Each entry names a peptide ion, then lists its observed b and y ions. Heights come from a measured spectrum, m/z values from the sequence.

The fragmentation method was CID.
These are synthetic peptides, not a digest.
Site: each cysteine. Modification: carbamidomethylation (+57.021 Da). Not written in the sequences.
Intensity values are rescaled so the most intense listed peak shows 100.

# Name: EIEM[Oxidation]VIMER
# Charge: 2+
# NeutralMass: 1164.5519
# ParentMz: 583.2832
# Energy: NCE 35
Ion m/z      Rel. Int.    label
======================================
175.119      7            y1
243.134      4            b2
304.162      30           y2
324.181      1            y5^2+
372.177      2            b3
397.699      4            y6^2+
435.202      100          y3
462.220      20           y7^2+
518.762      9            y8^2+
519.212      6            b4
548.286      57           y4
618.280      9            b5
647.354      21           y5
731.364      15           b6
794.390      11           y6
862.405      11           b7
923.432      20           y7
991.448      5            b8
1036.517     26           y8
$$$$

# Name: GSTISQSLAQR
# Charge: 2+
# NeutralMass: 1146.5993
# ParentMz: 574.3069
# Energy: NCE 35
Ion m/z      Rel. Int.    label
======================================
175.119      7            y1
246.108      3            b3
287.669      1            y5^2+
303.178      20           y2
351.698      1            y6^2+
359.193      15           b4
374.215      63           y3
446.225      8            b5
451.756      6            y8^2+
487.299      21           y4
502.280      20           y9^2+
574.283      1            b6
574.331      1            y5
661.315      7            b7
702.389      30           y6
774.399      21           b8
789.421      100          y7
845.436      10           b9
902.505      10           y8
973.495      14           b10
1003.553     1            y9
1090.585     1            y10
$$$$

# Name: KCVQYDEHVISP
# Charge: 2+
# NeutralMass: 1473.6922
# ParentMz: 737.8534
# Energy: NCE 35
Ion m/z      Rel. Int.    label
======================================
289.133      1            b2
316.187      2            y3
341.182      3            y6^2+
388.201      2            b3
415.255      3            y4
462.200      2            b7^2+
480.227      1            y8^2+
516.260      5            b4
530.729      19           b8^2+
544.256      2            y9^2+
552.314      3            y5
580.264      67           b9^2+
636.806      95           b10^2+
673.806      40           y11^2+
679.323      23           b5
680.322      100          b11^2+
681.357      60           y6
794.350      12           b6
796.384      2            y7
923.393      5            b7
959.447      3            y8
1060.452     6            b8
1087.505     1            y9
1159.520     11           b9
1186.574     1            y10
1272.604     11           b10
1346.604     4            y11
1359.636     1            b11
$$$$